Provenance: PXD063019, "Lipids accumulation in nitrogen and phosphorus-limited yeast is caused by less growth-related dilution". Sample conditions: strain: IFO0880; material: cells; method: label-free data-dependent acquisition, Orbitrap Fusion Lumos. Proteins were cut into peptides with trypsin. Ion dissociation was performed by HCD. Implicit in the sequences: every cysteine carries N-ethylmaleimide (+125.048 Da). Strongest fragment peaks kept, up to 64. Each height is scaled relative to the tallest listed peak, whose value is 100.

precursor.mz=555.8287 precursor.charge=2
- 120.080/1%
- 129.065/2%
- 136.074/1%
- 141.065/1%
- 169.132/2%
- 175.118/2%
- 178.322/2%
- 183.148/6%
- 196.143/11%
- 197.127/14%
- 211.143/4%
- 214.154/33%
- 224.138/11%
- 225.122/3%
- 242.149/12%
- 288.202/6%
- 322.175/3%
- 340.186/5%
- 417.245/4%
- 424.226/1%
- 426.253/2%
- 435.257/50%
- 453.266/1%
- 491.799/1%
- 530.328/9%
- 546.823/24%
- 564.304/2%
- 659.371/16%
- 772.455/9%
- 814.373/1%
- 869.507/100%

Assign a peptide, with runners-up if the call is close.
QLPLELELR (confidence 99%)

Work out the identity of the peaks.
175.118 = y1, 183.148 = internal-LP-CO, 211.143 = internal-LP, 214.154 = a2, 224.138 = b2-H2O, 225.122 = b2-NH3, 242.149 = b2, 288.202 = y2, 322.175 = b3-NH3, 340.186 = internal-PLE, 417.245 = y3, 426.253 = y7-H2O^2+, 435.257 = y7^2+, 491.799 = y8^2+, 530.328 = y4, 546.823 = precursor-H2O^2+, 564.304 = b5-NH3, 659.371 = y5, 772.455 = y6, 869.507 = y7

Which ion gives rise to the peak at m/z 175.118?
m/z 175.118 is labelled y1, which refers to the last residue (R), charge 1+.